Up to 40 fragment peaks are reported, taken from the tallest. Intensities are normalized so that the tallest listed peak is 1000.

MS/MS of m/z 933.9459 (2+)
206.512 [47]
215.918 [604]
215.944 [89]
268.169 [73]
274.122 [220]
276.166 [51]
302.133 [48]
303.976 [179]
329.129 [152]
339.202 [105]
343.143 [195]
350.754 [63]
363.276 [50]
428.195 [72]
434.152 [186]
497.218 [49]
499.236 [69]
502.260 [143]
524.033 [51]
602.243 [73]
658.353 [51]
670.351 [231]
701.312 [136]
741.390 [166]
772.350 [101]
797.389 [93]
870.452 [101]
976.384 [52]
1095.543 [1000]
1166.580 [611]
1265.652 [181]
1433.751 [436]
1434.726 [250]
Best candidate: LC[+57.0215]C[+57.0215]PAVAPQEAPAPETR
Chance of being right: 0.99
Alternative assignments: none
Modified residues: carbamidomethylation on C2 and carbamidomethylation on C3
Theoretical neutral mass: 1865.8764 Da
Share of listed intensity explained: 67%
Cleavages seen: 9 of 16
Taxon: Bos taurus
Neutral mass: 1865.877 Da
Order not fixed by the main ion series: L1-C2, P4-A5, P8-E10, P12-A13, P14-E15, T16-R17
Peaks accounted for:
206.512 [47] none
215.918 [604] none
215.944 [89] none
268.169 [73] none
274.122 [220] b2+
276.166 [51] y2+
302.133 [48] none
303.976 [179] none
329.129 [152] int. C[+57.0215]PA
339.202 [105] int. PAVA
343.143 [195] none
350.754 [63] none
363.276 [50] none
428.195 [72] int. C[+57.0215]PAV
434.152 [186] b3+
497.218 [49] none
499.236 [69] none
502.260 [143] y4+
524.033 [51] none
602.243 [73] b5+
658.353 [51] none
670.351 [231] y6+
701.312 [136] b6+
741.390 [166] y7+
772.350 [101] b7+
797.389 [93] y15++
870.452 [101] none
976.384 [52] none
1095.543 [1000] y10+
1166.580 [611] y11+
1265.652 [181] y12+
1433.751 [436] y14+
1434.726 [250] none

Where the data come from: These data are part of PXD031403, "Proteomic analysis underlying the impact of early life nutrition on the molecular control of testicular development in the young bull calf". The sample was obtained from Bos taurus. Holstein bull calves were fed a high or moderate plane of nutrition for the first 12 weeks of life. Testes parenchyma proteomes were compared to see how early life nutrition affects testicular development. The peptides come from proteins digested with trypsin. The fragmentation method was HCD, and the measurements were made on Q Exactive.